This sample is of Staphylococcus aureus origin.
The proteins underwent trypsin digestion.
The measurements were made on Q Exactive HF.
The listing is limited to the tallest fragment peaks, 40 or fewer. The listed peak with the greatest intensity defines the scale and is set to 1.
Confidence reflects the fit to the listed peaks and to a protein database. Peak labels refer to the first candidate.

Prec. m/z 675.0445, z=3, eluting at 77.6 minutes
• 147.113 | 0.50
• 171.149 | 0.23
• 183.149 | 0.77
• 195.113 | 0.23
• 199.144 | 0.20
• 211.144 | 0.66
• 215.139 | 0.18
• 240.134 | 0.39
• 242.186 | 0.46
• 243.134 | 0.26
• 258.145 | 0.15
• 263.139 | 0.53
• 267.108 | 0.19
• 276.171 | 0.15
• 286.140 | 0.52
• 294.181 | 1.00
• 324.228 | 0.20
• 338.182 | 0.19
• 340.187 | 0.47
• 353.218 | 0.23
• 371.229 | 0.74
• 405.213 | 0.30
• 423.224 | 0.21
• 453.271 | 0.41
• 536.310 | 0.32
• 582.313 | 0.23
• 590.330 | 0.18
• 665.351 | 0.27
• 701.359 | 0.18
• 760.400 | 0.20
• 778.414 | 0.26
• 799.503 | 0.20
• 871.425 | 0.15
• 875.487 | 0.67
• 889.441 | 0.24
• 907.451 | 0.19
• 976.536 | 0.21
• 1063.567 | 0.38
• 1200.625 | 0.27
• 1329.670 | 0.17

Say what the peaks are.
  147.11 y1
  294.18 y2
  423.22 y3
  536.31 y4
  665.35 y5
  875.49 y7
  976.54 y8
  1063.57 y9
  1200.63 y10
  1329.67 y11
  778.41 y13²⁺
  242.19 b2
  371.23 b3
  276.17 y2-H2O
  405.21 y3-H2O
  353.22 b3-H2O
  183.15 PI-CO internal
  211.14 PI internal
  215.14 IE-CO internal
  240.13 KE-H2O internal
  243.13 IE internal
  258.15 KE internal
  267.11 EH internal
  286.14 STP internal
  324.23 PII internal
  340.19 EPI internal
  453.27 EPII internal
  582.31 PIELE internal
  590.33 PIIEH internal

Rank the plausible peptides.
LKEPIIEHSTPIELEFK 0.99

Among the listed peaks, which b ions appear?
b2 and b3.